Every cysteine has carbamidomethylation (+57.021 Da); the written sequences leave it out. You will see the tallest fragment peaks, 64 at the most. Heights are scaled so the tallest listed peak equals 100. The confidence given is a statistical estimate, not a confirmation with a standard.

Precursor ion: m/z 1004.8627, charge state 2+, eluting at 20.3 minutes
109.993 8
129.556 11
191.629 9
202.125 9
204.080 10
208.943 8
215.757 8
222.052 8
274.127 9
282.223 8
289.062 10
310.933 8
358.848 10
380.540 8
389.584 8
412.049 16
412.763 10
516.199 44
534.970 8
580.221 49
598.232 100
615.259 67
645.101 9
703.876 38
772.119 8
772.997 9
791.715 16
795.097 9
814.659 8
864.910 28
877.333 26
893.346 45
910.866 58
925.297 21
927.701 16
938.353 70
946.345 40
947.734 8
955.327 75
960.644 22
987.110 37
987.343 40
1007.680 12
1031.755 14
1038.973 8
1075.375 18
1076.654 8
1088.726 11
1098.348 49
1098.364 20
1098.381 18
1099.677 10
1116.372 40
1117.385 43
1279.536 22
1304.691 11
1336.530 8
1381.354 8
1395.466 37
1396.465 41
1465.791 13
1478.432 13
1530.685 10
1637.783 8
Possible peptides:
1. QEEEVDYES[Phospho]EEEEER, weak
2. QEEEVDY[Phospho]ESEEEEER, weak
Source protein: DNA-directed RNA polymerase I subunit RPA1 (POLR1A, O95602); Taxon: Homo sapiens
Peak annotations for the leading candidate:
598.232 b(5)-NH3
615.259 b(5)
893.346 b(7)
516.199 b(4)
1117.385 y(8) isotope
1116.372 y(8)
987.343 y(7)
1098.364 y(8)-H2O

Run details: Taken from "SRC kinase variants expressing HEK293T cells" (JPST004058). The biological material was derived from Homo sapiens. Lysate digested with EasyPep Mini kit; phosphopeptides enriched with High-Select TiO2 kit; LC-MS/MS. Recorded for this sample: strain: HEK293T; material: cell lysate; extract: TiO2 phosphopeptide enrichment. Proteolytic enzyme: trypsin.